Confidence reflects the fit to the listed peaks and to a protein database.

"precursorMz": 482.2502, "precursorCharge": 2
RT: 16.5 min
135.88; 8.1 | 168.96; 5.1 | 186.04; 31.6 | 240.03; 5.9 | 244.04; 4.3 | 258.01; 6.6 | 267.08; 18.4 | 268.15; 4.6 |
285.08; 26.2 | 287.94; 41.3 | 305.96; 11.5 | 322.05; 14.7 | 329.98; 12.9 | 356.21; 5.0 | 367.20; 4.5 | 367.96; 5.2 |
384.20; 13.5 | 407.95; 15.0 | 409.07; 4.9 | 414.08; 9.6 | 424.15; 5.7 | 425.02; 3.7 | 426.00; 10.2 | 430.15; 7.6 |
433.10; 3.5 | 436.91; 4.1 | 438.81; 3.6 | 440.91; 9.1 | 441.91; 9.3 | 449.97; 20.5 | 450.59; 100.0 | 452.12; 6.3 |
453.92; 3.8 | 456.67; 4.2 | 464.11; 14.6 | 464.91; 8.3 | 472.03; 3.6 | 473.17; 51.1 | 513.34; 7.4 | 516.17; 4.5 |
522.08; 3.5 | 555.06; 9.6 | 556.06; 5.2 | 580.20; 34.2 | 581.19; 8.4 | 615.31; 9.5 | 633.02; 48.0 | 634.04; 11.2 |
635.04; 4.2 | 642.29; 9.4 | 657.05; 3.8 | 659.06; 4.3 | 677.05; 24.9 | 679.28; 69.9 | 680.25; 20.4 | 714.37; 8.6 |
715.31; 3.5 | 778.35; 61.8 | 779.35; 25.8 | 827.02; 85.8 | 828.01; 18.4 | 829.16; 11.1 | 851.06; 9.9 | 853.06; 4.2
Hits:
  GKVVEEM[+15.9949]R 0.99
PTMs: oxidation on M7 | Molecular formula: C39H70N12O14S | Calculated mass: 962.4855 Da | Bonds covered: 5 of 7 | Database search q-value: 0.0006 | Protein's organism: Thermaerobacillus caldiproteolyticus | Precursor neutral mass: 962.486 Da
Annotated peaks: 168.96 (b2-NH3), 186.04 (b2), 267.08 (b3-H2O), 285.08 (b3), 322.05 (y2), 356.21 (a4), 367.20 (b4-NH3), 384.20 (b4), 433.10 (y3-H2O), 473.17 (parent-H2O 2+), 513.34 (b5), 580.20 (y4), 581.19 (y4 iso1), 642.29 (b6), 679.28 (y5), 680.25 (y5 iso1), 778.35 (y6), 779.35 (y6 iso1)

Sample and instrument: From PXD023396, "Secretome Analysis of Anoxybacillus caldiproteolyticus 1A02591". The sample was taken from Thermaerobacillus caldiproteolyticus. Conditions of this sample: strain: 1A02591; material: culture supernatant (secretome); medium: casein medium (0.3% casein, 0.2% yeast extract, artificial seawater, pH 7.5); time: 12 h growth at 55°C; extract: TCA/acetone precipitated proteins, trypsin digest; genome: JAEILW000000000. The protein sample was treated with trypsin for digestion. The instrument in this experiment was LTQ Orbitrap Elite; ions were fragmented by CID. Fragment masses are of low resolution, good to about 0.5 m/z.